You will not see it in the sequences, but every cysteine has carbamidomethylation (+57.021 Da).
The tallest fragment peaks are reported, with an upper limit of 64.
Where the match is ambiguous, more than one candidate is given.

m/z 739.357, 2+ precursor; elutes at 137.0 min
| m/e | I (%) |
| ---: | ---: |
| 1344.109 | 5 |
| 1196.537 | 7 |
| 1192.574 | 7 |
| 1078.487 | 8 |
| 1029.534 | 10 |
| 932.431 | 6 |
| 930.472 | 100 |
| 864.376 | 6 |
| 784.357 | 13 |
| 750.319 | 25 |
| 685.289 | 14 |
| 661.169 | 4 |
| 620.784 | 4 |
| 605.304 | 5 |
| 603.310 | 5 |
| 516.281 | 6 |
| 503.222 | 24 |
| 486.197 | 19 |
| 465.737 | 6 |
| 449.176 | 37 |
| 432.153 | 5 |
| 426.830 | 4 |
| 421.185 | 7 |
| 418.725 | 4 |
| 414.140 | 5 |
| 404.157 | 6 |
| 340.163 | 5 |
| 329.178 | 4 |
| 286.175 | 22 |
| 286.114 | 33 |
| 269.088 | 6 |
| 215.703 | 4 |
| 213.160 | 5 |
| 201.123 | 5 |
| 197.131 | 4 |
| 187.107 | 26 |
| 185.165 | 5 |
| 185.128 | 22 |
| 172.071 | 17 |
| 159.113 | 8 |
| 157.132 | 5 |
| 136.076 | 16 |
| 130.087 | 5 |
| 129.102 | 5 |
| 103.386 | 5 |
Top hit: NGNYVPLDCQAVK [fairly high]
Modified residues: only the fixed ones; Molecular formula: C63H100N18O21S; Explained intensity: 51%; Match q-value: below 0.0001; Source protein: Sodium/potassium-transporting ATPase subunit beta (TRIADDRAFT_60772, B3S8X0); Precursor neutral mass: 1476.699 Da; Order not fixed by the main ion series: N1-G2, P6-D8, C9-K13
Ion assignments:
  605.30 y5
  930.47 y8
  465.74 y8 2+
  1029.53 y9
  172.07 b2
  286.11 b3
  449.18 b4
  129.10 y1-H2O
  130.09 y1-NH3
  269.09 b3-NH3
  432.15 b4-NH3
  486.20 int. PLDC
  685.29 int. PLDCQA
  136.08 Y immonium

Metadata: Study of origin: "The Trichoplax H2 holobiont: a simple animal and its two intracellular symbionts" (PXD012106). Source organism: Trichoplax sp. H2. Conditions of this sample: material: whole animals. Protease: trypsin. Run on Q Exactive, fragmented with HCD.